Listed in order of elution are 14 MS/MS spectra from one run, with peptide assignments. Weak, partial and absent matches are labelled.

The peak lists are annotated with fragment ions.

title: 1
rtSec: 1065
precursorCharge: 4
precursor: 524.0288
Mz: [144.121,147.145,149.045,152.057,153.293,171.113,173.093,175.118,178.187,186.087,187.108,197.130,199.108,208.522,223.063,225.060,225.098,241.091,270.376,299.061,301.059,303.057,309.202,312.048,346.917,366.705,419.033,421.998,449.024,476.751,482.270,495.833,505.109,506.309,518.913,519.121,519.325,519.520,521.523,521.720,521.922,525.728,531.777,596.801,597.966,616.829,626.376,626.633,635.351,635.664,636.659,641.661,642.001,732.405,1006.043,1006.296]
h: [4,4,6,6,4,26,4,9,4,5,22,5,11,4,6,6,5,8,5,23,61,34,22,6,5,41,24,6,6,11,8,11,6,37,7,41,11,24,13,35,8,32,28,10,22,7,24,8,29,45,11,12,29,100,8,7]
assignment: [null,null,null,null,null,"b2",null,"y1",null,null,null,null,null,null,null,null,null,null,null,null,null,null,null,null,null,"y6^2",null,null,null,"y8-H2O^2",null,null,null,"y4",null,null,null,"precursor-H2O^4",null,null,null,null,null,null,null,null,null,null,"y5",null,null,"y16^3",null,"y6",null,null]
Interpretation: AVIERHQTTSHTPEALFR
Match probability: 0.90
Other candidates: none found
Modifications: none | Monoisotopic mass: 2092.0814 Da | Share of listed intensity explained: 30% | Bonds covered: 5 of 17 | Organism: Caulobacter vibrioides

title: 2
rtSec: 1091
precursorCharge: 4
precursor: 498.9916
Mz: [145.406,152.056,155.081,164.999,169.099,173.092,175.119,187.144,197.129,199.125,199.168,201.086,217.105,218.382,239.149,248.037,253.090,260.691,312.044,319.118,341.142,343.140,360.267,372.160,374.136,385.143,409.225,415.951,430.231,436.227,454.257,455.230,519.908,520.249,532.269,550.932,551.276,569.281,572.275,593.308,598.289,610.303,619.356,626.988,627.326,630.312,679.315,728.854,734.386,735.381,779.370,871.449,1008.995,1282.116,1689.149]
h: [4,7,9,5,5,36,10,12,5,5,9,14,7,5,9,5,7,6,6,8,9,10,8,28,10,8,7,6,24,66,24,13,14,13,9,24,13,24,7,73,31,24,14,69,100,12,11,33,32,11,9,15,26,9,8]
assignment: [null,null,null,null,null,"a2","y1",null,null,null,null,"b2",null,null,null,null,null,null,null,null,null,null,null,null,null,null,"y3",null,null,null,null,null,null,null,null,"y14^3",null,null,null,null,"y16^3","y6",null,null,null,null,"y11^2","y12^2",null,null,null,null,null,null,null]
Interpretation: AEAAGHVEREWFGSGPHR
Match probability: 0.90
Other candidates: none found
Modifications: none | Monoisotopic mass: 1991.9351 Da | Share of listed intensity explained: 20% | Bonds covered: 7 of 17 | Organism: Caulobacter vibrioides

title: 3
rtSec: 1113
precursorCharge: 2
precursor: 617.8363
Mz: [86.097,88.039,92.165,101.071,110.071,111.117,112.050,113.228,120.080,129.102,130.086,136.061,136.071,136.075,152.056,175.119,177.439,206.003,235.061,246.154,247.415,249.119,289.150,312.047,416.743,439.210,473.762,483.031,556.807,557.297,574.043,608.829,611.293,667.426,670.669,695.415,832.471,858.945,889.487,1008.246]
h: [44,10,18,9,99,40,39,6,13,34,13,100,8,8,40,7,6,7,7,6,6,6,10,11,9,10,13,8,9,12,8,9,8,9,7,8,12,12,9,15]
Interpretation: not identified

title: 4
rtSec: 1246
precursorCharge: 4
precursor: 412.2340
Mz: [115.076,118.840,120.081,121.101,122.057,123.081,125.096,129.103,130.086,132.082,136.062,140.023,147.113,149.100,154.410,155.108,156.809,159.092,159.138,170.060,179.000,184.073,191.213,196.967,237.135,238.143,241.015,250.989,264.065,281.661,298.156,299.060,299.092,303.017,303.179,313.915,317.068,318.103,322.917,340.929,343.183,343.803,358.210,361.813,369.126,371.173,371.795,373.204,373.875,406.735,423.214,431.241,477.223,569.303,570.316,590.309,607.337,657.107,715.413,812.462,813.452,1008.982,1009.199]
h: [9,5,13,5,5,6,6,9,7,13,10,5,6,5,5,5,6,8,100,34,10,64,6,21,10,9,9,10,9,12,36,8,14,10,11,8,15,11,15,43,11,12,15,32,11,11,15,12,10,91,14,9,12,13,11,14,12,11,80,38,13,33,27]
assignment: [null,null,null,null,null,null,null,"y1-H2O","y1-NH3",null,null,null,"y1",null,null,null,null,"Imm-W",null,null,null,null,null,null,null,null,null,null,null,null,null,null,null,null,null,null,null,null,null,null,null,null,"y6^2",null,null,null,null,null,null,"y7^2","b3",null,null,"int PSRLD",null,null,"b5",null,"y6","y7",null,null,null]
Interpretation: WVHAILNPPSRLDK
Match probability: 0.90
Other candidates: none found
Modifications: none | Monoisotopic mass: 1644.9100 Da | Share of listed intensity explained: 27% | Bonds covered: 5 of 13 | Organism: Caulobacter vibrioides

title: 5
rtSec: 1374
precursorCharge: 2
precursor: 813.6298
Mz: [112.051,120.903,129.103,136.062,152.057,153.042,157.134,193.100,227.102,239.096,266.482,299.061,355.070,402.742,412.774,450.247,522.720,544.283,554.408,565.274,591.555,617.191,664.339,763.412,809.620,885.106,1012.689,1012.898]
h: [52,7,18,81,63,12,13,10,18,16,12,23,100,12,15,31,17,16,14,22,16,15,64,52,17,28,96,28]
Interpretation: unidentified

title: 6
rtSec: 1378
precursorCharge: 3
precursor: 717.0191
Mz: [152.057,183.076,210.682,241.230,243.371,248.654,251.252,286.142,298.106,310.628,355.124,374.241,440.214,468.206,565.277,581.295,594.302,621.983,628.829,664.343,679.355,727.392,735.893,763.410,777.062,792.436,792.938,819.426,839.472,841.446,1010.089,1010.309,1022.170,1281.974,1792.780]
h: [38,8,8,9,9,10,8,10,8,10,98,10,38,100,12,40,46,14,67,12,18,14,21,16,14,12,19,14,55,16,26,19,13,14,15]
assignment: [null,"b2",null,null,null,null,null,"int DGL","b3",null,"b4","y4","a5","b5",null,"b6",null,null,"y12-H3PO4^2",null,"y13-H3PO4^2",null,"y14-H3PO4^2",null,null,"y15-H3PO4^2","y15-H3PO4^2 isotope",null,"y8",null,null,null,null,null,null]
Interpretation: [-17.0265]-QADGLLLTPS[+79.9663]HNPPRDGGIK
Match probability: 0.90
Other candidates: none found
Modifications: cyclisation to pyroglutamate on the N-terminus and phosphorylation on S10 | Monoisotopic mass: 2148.0365 Da | Share of listed intensity explained: 60% | Bonds covered: 7 of 19 | Organism: Caulobacter vibrioides

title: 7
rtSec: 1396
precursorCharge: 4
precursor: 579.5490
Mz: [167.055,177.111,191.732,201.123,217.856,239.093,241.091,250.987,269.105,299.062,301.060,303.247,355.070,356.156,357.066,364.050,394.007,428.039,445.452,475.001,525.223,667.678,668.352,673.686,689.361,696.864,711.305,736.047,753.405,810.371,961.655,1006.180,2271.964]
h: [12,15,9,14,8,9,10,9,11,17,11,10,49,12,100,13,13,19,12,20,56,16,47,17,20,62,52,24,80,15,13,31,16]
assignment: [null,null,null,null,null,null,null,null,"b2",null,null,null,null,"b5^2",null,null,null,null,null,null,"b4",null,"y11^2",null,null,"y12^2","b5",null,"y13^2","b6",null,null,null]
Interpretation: HMQQWVLGPVHDDQRDLLK
Match probability: 0.90
Other candidates: none found
Modifications: none | Monoisotopic mass: 2314.1641 Da | Share of listed intensity explained: 41% | Bonds covered: 6 of 18 | Organism: Caulobacter vibrioides

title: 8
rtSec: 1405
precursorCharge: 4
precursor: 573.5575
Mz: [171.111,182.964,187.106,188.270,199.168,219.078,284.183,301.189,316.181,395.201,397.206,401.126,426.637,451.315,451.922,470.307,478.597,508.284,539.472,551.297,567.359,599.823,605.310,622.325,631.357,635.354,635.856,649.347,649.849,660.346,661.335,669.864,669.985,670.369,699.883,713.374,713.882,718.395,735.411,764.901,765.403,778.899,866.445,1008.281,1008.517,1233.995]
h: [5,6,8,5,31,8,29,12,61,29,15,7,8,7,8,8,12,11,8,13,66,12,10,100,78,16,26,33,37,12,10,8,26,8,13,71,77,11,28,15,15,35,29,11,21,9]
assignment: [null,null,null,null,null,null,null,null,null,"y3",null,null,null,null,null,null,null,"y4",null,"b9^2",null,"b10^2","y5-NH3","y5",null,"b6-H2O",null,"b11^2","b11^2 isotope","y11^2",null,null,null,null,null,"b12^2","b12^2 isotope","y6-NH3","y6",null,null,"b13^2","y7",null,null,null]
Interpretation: RITPQGYREPVQMINLGYR
Match probability: 0.99
Other candidates: none found
Modifications: none | Monoisotopic mass: 2290.2005 Da | Share of listed intensity explained: 49% | Bonds covered: 9 of 18 | Organism: Caulobacter vibrioides

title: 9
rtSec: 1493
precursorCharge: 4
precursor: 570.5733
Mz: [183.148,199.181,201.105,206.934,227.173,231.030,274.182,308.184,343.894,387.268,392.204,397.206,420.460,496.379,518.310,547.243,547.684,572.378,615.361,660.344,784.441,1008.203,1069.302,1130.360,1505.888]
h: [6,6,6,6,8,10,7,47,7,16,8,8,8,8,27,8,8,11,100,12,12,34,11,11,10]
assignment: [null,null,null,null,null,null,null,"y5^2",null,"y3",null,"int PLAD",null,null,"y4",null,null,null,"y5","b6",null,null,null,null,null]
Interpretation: M[+15.9949]AATRLPGKPLADIGGVPMIVR
Match probability: 0.60
Other candidates: other (confidence 0.40)

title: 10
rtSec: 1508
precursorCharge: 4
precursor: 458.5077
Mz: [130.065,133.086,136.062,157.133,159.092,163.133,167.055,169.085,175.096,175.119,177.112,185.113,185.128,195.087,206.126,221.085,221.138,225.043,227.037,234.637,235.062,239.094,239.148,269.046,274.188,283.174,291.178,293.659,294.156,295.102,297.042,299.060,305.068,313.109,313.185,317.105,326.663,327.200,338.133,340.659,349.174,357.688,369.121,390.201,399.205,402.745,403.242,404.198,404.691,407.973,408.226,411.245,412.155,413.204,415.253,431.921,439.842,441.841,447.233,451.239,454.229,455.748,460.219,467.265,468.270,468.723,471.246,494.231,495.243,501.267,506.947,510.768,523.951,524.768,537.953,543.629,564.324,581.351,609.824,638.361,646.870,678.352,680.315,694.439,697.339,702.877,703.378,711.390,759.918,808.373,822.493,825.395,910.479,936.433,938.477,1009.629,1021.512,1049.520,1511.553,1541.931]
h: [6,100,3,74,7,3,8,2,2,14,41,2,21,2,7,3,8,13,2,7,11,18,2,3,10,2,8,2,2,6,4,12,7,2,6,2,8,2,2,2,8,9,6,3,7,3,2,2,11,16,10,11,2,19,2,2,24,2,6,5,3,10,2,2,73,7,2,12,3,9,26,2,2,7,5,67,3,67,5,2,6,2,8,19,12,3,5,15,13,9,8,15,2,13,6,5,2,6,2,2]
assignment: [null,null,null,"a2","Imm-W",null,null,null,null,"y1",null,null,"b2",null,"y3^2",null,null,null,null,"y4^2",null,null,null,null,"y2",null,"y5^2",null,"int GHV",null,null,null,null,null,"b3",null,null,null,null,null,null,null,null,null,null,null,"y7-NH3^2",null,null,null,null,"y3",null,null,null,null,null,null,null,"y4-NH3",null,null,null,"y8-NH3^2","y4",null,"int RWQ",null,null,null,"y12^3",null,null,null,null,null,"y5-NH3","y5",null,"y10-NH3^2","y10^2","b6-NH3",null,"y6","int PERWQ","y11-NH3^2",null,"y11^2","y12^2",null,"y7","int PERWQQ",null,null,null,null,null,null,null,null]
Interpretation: AIQPERWQQLLGHVR
Match probability: 0.99
Other candidates: none found
Modifications: none | Monoisotopic mass: 1830.0013 Da | Share of listed intensity explained: 42% | Bonds covered: 11 of 14 | Organism: Caulobacter vibrioides

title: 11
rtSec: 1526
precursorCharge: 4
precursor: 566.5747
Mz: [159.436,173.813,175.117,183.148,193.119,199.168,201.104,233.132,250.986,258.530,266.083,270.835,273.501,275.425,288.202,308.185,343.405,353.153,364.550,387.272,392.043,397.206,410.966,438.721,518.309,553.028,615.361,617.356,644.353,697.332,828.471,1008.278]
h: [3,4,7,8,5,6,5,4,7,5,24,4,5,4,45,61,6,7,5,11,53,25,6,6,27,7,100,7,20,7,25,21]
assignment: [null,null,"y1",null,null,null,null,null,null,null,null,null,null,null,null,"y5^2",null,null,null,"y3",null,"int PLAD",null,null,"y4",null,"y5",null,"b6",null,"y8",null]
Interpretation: MAATRLPGKPLADIGGVPMIVR
Match probability: 0.90
Other candidates: none found
Modifications: none | Monoisotopic mass: 2262.2704 Da | Share of listed intensity explained: 52% | Bonds covered: 6 of 21 | Organism: Caulobacter vibrioides

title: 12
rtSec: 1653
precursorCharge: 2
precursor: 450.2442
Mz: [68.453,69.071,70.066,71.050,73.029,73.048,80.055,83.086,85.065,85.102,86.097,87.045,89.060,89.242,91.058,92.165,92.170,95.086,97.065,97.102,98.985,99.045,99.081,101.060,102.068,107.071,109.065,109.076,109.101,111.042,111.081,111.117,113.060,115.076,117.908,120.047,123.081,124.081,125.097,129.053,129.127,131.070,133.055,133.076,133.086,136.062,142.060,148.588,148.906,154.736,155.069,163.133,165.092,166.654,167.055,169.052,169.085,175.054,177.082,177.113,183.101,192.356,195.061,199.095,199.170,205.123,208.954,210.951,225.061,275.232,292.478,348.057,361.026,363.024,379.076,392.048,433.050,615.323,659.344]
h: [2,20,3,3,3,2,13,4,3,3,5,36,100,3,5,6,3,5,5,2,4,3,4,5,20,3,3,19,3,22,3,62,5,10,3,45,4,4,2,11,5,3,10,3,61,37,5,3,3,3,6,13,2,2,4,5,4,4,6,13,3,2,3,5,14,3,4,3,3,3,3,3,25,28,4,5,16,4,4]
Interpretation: no reliable match

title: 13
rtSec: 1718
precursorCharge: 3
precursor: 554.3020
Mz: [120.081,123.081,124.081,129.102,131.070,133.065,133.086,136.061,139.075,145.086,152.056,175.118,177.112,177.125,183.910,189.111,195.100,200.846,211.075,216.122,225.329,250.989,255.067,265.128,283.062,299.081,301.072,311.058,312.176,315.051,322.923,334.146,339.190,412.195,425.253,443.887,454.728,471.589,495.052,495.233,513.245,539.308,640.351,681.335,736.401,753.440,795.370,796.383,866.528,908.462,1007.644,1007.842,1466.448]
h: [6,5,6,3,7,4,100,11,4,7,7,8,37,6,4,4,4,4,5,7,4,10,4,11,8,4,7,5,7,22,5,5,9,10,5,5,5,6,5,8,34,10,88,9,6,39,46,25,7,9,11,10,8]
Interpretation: none found

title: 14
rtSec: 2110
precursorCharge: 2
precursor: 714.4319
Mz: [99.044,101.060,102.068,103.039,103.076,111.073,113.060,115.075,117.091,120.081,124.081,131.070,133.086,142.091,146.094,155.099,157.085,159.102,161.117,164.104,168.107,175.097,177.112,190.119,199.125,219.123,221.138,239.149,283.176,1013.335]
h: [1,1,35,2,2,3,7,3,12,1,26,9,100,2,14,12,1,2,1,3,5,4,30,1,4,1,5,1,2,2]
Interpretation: no reliable match

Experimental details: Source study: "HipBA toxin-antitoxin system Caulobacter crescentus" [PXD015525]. Origin (species): Caulobacter vibrioides NA1000. Sample conditions: strain: NA1000; material: cells; genotype: wild type; time: exponential phase; medium: PYE; extract: SCX fraction, IMAC phosphopeptide enrichment. Proteins were proteolysed with trypsin. Mass spectrometer: Q Exactive. Fragmentation method: HCD.